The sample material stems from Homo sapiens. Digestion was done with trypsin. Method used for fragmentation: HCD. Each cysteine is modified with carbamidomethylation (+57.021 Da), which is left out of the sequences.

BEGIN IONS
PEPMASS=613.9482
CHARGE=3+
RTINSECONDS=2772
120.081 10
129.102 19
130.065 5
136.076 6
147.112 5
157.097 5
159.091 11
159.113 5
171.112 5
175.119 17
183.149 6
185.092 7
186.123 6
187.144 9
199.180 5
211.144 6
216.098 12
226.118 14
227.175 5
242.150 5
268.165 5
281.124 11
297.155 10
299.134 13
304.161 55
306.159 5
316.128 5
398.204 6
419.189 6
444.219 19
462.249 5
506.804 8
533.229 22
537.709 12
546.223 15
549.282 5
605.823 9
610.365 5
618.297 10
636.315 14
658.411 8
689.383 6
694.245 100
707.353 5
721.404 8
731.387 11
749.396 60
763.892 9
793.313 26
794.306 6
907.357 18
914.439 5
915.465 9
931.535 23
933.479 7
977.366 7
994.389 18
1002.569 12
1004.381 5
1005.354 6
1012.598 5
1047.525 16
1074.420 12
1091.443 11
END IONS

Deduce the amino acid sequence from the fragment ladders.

The precursor has m/z 613.9482 and charge 3+, which gives a neutral mass of 1838.823 Da.

y-ion ladder, read starting at the C-terminus, from H2O plus a proton (19.018):
y1 175.119: +156.101 = R
y2 304.161: +129.042 = E
y3 419.189: +115.028 = D
y5 694.245: +275.056 = maybe C(+57.02) + D; order not shown
y6 793.313: +99.068 = V
y7 907.357: +114.044 = N
y8 994.389: +87.032 = S
y9 1091.443: +97.054 = P
Step from the final y ion to the whole peptide (MH+): 748.39 = an unresolved gap

b series, read from the N-terminus, starting from a proton (1.007):
b ion 462.249: +461.242 = an unresolved gap
b ion 549.282: +87.033 = S
b ion 636.315: +87.033 = S
b ion 749.396: +113.081 = L/I
b ion 933.479: +184.083 = maybe P + S; order not shown
b ion 1047.525: +114.046 = N

What the steps support is [461.242 Da]SSLPSNV[275.056 Da]DER; they leave the rest open. L is written for L/I.

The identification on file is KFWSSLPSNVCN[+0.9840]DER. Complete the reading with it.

461.242 = KFW (calculated 461.243)
275.056 = C[+57.0215]N[+0.9840] (calculated 275.058)
Peptide mass: 1838.826 Da (calculated).

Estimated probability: 0.99
Fragment annotation: 120.081 = immonium F; 157.097 = internal PS-CO; 159.091 = immonium W; 175.119 = y1; 183.149 = internal LP-CO; 185.092 = internal PS; 211.144 = internal LP; 281.124 = internal PSN-H2O; 299.134 = internal PSN; 304.161 = y2; 398.204 = internal PSNV; 419.189 = y3; 462.249 = b3; 537.709 = y9-NH3^2; 546.223 = y9^2; 549.282 = b4; 618.297 = b5-H2O; 636.315 = b5; 694.245 = y5; 721.404 = a6; 731.387 = b6-H2O; 749.396 = b6; 793.313 = y6; 907.357 = y7; 915.465 = b8-H2O; 933.479 = b8; 977.366 = y8-NH3; 994.389 = y8; 1047.525 = b9; 1074.420 = y9-NH3; 1091.443 = y9